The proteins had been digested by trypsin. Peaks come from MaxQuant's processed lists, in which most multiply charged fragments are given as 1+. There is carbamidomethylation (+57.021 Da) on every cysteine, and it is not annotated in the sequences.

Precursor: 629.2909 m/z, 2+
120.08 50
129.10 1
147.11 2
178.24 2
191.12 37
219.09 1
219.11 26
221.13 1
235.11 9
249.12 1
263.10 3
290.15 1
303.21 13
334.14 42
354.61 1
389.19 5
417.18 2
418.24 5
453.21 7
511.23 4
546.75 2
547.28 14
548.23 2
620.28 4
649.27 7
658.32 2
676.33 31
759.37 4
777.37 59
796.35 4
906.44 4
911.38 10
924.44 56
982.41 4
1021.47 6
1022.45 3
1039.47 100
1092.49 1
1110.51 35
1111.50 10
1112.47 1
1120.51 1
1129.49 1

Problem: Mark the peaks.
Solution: 147.11: y1 +K, 303.21: y2 +R, 418.24: y3 +D, 547.28: y4 +E, 676.33: y5 +E, 777.37: y6 +T, 389.19: y6^2+, 924.44: y7 +F, 1039.47: y8 +D, 1110.51: y9 +A, 219.11: b2 +FA, 334.14: b3 +D, 129.10: y1-H2O, 658.32: y5-H2O, 906.44: y7-H2O, 1021.47: y8-H2O, 511.23: y8-H2O^2+, 1092.49: y9-H2O, 546.75: y9-H2O^2+, 191.12: a2, 620.28: parent-H2O^2+, 221.13: FT-CO internal, 235.11: DF-CO internal, 249.12: FT internal, 263.10: DF internal, 120.08: F immonium

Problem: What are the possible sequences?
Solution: FADFTEEDRK [almost certain, 99%]

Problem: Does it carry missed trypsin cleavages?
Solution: The chain stayed uncut after R9, which makes 1.

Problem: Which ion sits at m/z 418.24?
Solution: At m/z 418.24 the ion is y3, which denotes the last 3 residues (DRK), charge 1+.

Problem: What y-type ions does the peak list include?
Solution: y1, y2, y3, y4, y5, y6, y7, y8 and y9.

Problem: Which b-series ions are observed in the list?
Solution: b2 and b3.